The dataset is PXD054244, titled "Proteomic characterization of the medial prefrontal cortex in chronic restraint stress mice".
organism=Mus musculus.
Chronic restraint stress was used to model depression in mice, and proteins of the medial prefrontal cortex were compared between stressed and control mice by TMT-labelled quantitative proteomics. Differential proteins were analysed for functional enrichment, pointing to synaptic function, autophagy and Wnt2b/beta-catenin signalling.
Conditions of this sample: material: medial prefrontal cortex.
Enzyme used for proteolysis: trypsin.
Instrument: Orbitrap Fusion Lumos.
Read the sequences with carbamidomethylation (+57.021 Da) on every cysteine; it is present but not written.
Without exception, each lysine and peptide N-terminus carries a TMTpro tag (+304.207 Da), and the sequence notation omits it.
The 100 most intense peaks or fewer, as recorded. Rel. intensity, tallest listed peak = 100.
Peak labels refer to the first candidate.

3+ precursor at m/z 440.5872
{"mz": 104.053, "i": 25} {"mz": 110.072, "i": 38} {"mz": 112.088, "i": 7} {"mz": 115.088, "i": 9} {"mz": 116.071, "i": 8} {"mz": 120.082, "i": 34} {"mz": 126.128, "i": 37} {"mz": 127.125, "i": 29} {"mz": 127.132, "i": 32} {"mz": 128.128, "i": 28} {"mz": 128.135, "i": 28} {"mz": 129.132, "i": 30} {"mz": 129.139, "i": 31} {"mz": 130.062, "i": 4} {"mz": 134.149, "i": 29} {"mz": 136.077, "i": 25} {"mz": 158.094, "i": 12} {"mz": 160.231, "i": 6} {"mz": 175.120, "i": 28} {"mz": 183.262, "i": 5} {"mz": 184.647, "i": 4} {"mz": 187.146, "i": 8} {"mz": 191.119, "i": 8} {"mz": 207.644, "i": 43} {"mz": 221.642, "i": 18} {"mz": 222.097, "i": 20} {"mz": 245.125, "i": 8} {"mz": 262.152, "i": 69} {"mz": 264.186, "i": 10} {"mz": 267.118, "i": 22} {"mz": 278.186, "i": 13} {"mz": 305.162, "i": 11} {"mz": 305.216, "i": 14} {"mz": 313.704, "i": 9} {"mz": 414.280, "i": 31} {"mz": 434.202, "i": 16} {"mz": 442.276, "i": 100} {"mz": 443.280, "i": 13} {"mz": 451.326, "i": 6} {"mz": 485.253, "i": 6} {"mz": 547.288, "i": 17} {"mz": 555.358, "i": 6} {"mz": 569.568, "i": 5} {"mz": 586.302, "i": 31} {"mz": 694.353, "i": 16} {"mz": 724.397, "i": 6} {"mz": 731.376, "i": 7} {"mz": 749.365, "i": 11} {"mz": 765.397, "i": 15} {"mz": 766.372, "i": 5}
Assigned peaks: 175.120 is y(1) | 262.152 is y(2) | 434.202 is y(4) | 547.288 is y(5) | 694.353 is y(6) | 765.397 is y(7) | 442.276 is b(1) | 221.642 is b(1)++ | 555.358 is b(2) | 278.186 is b(2)++ | 313.704 is b(3)++ | 158.094 is y(1)-NH3 | 245.125 is y(2)-NH3 | 414.280 is a(1) | 110.072 is imm. H | 112.088 is imm. R-NH3 | 120.082 is imm. F | 305.216 is cleaved tag | 126.128 is tag reporter | 127.125 is tag reporter | 127.132 is tag reporter | 128.128 is tag reporter | 128.135 is tag reporter | 129.132 is tag reporter | 129.139 is tag reporter | 134.149 is tag reporter | 443.280 is b(1) iso1
Proposed sequence: HIAFIGDSR
Conf.: high
Also possible: n/a
Mods: only the fixed ones | Theoretical neutral mass: 1318.7318 Da | Precursor error: +6.0 ppm | Matched intensity: 71% | Bond coverage: 7 of 8 | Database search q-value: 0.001 | Protein: N-acetylneuraminate (7)9-O-acetyltransferase (Casd1, Q7TN73) | Position in protein: 87-95 | Species: Mus musculus | Residues the ladder does not order: G6-D7